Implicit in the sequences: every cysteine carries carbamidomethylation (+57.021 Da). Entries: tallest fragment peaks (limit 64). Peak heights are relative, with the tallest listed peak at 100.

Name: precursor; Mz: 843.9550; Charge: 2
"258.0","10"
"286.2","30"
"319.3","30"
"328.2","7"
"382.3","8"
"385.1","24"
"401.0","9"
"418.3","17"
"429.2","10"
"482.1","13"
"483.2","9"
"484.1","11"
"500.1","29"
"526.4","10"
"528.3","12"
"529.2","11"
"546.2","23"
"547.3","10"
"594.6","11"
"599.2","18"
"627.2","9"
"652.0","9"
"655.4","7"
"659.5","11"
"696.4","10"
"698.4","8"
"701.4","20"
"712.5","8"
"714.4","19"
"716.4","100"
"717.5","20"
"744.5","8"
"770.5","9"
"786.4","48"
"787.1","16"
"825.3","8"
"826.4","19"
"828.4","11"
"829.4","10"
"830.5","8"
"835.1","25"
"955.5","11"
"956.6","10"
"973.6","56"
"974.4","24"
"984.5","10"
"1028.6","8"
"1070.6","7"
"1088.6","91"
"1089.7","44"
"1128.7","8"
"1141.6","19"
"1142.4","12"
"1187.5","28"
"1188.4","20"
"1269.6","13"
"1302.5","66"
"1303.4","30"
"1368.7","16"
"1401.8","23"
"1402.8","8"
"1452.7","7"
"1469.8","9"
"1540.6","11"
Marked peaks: y3 +TAK (319.3), y4 +V (418.3), y5 +Q (546.2), y6 +I (659.5), y7 +G (716.4), y9 +EK (973.6), y10 +D (1088.6), y11 +V (1187.5), y11++ (594.6), y12 +D (1302.5), y12++ (652.0), y13 +V (1401.8), y13++ (701.4), y15++ +GL (786.4), b3 +DGL (286.2), b4 +V (385.1), b5 +D (500.1), b6 +V (599.2), b7 +D (714.4), b10 +EKG (1028.6), b11 +I (1141.6), b12 +Q (1269.6), b13 +V (1368.7), b14 +T (1469.8), y5-H2O (528.3), y7-H2O (698.4), y9-H2O (955.5), y10-H2O (1070.6), b5-H2O (482.1), b7-H2O (696.4), b8-H2O (825.3), b14-NH3 (1452.7), a3 (258.0), precursor-H2O++ (835.1), y5 iso1 (547.3), y7 iso1 (717.5), y10 iso1 (1089.7), b11 iso1 (1142.4), y11 iso1 (1188.4), y12 iso1 (1303.4), y13 iso1 (1402.8)
Interpretation: DGLVDVDEKGIQVTAK
How sure: confident
PTMs: none | Precursor mass error: +7.0 ppm | Explained intensity: 80% | Cleavages seen: 12 of 15 | Source protein: Oxygen-independent coproporphyrinogen III oxidase (hemN, P32131) | Location: 413-428 | Order not fixed by the main ion series: G2-L3, E8-K9, A15-K16

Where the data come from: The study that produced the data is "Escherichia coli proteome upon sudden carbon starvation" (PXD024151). The sample was taken from Escherichia coli. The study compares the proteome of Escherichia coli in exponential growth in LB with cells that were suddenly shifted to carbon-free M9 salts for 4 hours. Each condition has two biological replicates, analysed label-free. The sample: material: cells. Enzyme used for proteolysis: trypsin. The measurements used LTQ Orbitrap Elite as the mass spectrometer and CID for fragmentation. Fragment masses are of low resolution, good to about 0.5 m/z.